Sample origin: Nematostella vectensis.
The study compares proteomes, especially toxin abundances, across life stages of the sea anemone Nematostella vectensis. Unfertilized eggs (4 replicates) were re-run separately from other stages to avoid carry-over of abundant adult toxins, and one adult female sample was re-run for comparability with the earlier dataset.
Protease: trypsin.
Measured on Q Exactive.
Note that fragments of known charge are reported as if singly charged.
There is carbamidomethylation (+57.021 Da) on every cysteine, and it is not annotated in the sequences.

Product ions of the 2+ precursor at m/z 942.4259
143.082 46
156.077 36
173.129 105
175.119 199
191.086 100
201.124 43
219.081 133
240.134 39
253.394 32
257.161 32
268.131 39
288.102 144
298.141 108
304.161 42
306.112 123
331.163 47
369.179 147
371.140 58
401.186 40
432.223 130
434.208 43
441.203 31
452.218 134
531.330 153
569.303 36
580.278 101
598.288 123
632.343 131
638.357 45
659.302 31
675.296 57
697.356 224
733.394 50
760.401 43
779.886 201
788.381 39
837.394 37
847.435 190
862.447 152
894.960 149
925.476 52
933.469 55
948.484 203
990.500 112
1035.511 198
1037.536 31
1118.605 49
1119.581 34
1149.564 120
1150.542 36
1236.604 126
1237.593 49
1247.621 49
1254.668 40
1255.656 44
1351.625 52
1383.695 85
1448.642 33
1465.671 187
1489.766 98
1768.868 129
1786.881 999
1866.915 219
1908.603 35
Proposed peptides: {"SMSLNDSNSTSQSLQER": "confident"}
PTMs: none; Molecular formula: C72H122N24O33S; Intensity explained: 33%; Specificity: one end was not made by the enzyme
Ion assignments:
948.484 → y8
175.119 → y1
1035.511 → y9
847.435 → y7
1465.671 → y13
288.102 → b3-H2O
219.081 → b2
632.343 → y5
432.223 → y3
1236.604 → y11
306.112 → b3
1149.564 → y10
191.086 → a2
1351.625 → y12
760.401 → y6
304.161 → y2
401.186 → b4-H2O
1448.642 → y13-NH3